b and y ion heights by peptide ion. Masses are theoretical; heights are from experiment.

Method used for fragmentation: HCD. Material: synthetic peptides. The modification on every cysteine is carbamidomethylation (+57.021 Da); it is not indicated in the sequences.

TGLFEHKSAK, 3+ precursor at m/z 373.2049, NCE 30
147.113 62 y1
159.076 38 b2
218.150 15 y2
272.160 3 b3
285.672 23 y5++
305.182 43 y3
350.193 10 y6++
423.727 100 y7++
433.277 40 y4
480.269 30 y8++
508.780 55 y9++
570.336 61 y5
699.378 62 y6
846.447 62 y7

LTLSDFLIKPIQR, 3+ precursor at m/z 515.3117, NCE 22
175.119 1 y1
215.139 25 b2
257.161 1 y4++
321.208 1 y5++
328.223 1 b3
377.750 1 y6++
415.255 1 b4
416.262 1 y3
434.292 1 y7++
507.827 3 y8++
513.314 4 y4
516.310 6 b9++
530.282 1 b5
565.340 3 y9++
608.856 25 y10++
641.409 2 y5
665.398 100 y11++
677.350 1 b6
715.922 37 y12++
754.493 1 y6
790.435 1 b7
867.577 1 y7
903.519 1 b8
1216.705 1 y10

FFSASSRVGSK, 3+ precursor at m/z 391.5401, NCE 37
147.113 54 y1
234.145 18 y2
291.166 18 y3
295.144 6 b2
360.704 18 y7++
390.235 9 y4
633.368 27 y6
720.400 100 y7
791.437 37 y8
878.469 30 y9

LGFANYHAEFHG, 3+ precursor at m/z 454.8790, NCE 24
171.113 14 b2
213.098 3 y2
318.181 1 b3
349.156 3 y6++
360.167 3 y3
430.688 2 y7++
487.709 8 y8++
489.209 3 y4
523.228 22 y9++
560.246 7 y5
596.762 40 y10++
625.273 100 y11++
697.305 7 y6
860.369 3 y7
974.411 2 y8
1045.449 2 y9

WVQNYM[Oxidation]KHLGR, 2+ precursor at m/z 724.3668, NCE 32
175.119 32 y1
232.140 67 y2
286.155 61 b2
345.224 62 y3
414.214 32 b3
460.742 6 y7++
482.283 100 y4
517.764 14 y8++
528.257 15 b4
581.793 75 y9++
610.378 39 y5
631.327 51 y10++
691.320 9 b5
757.414 21 y6
920.477 25 y7
1034.520 64 y8
1162.579 91 y9
1216.593 8 b9
1261.647 8 y10

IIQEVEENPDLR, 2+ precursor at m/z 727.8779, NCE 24
175.119 7 y1
227.175 31 b2
288.203 35 y2
355.234 38 b3
372.188 1 y6++
403.230 3 y3
436.709 2 y7++
484.277 41 b4
500.283 52 y4
550.765 1 y9++
583.345 26 b5
614.326 40 y5
614.794 75 y10++
671.336 12 y11++
712.388 9 b6
743.368 41 y6
841.430 7 b7
872.411 100 y7
955.473 7 b8
971.479 60 y8
1052.526 1 b9
1100.522 61 y9
1167.553 1 b10
1228.580 47 y10
1280.637 1 b11
1341.664 2 y11

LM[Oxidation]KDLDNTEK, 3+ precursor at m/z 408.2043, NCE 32
147.113 97 y1
195.114 9 b3++
252.628 10 b4++
261.127 27 b2
276.155 32 y2
366.683 6 b6++
377.203 62 y3
474.229 28 b8++
481.743 31 y8++
491.246 71 y4
504.249 39 b4
555.261 67 y9++
606.273 65 y5
617.333 10 b5
719.357 36 y6
732.360 10 b6
834.384 100 y7
962.479 8 y8

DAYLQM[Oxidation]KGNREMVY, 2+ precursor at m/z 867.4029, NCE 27
182.081 9 y1
187.071 9 b2
281.150 10 y2
350.135 100 b3
463.219 31 b4
591.277 10 b5
597.290 9 b10++
636.297 12 y10++
661.812 18 b11++
692.839 23 y11++
697.334 10 y5
727.332 42 b12++
774.371 23 y12++
776.866 86 b13++
809.889 46 y13++
811.377 11 y6
868.398 63 y7
996.493 26 y8
1143.529 25 y9
1271.587 22 y10
1384.671 10 y11

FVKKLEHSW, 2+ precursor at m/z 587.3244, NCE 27
205.097 14 y1
247.144 27 b2
292.129 59 y2
429.188 20 y3
441.763 31 b7++
464.256 82 y7++
485.279 100 b8++
503.334 11 b4
513.790 24 y8++
558.231 15 y4
616.418 12 b5
671.315 23 y5
745.461 18 b6
799.410 59 y6
882.520 48 b7
927.505 98 y7
969.552 8 b8

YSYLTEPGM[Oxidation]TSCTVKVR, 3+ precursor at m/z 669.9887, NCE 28
175.119 3 y1
251.103 14 b2
274.187 1 y2
402.282 2 y3
414.166 10 b3
501.351 1 y4
527.250 2 b4
549.276 2 y9++
577.786 3 y10++
602.398 1 y5
626.313 100 y11++
628.298 1 b5
690.834 13 y12++
741.358 41 y13++
757.340 2 b6
762.429 2 y6
797.900 21 y14++
849.461 2 y7
879.432 17 y15++
922.948 9 y16++
950.509 3 y8
1097.544 1 y9
1154.566 1 y10
1251.618 8 y11
1380.661 1 y12

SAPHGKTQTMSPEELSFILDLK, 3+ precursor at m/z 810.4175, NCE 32
147.113 32 y1
159.076 17 b2
260.197 63 y2
375.224 36 y3
393.188 21 b4
450.210 9 b5
454.733 11 b9++
488.308 36 y4
601.392 24 y5
652.361 55 y11++
679.352 15 b7
695.877 17 y12++
741.338 16 b14++
748.460 37 y6
807.411 13 b8
835.492 84 y7
841.396 9 b16++
948.576 55 y8
1019.032 12 y18++
1039.499 29 b10
1077.619 58 y9
1087.562 15 y19++
1126.531 35 b11
1206.662 47 y10
1303.714 100 y11
1390.746 44 y12
1521.787 12 y13

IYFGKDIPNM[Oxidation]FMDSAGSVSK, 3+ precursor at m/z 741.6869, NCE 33
147.113 55 y1
234.145 55 y2
277.155 95 b2
420.245 7 y4
424.223 7 b3
477.267 43 y5
548.304 27 y6
598.294 10 b10++
609.340 7 b5
635.336 76 y7
693.805 25 y13++
724.366 57 b6
750.347 100 y14++
750.363 100 y8
837.451 48 b7
881.403 90 y9
900.419 9 y17++
973.953 30 y18++
1028.472 66 y10
1048.546 13 b9
1386.603 47 y13

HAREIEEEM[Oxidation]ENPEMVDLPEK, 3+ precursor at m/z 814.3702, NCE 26
147.113 4 y1
209.103 4 b2
276.155 1 y2
304.169 1 b5++
368.690 5 b6++
373.208 44 y3
433.212 5 b7++
486.292 24 y4
497.733 18 b8++
529.265 41 y9++
571.251 35 b9++
586.287 5 y10++
601.319 14 y5
607.331 5 b5
635.772 38 b10++
692.794 100 b11++
700.388 12 y6
724.326 1 y12++
736.374 7 b6
741.320 4 b12++
805.841 21 b13++
831.428 18 y7
865.416 8 b7
871.361 10 b14++
920.896 6 b15++
960.471 9 y8
978.409 21 b16++
994.459 16 b8
1034.951 13 b17++
1057.523 76 y9
1141.494 4 b9
1152.522 2 y19++
1171.566 14 y10
1270.537 5 b10
1300.609 7 y11
1384.580 12 b11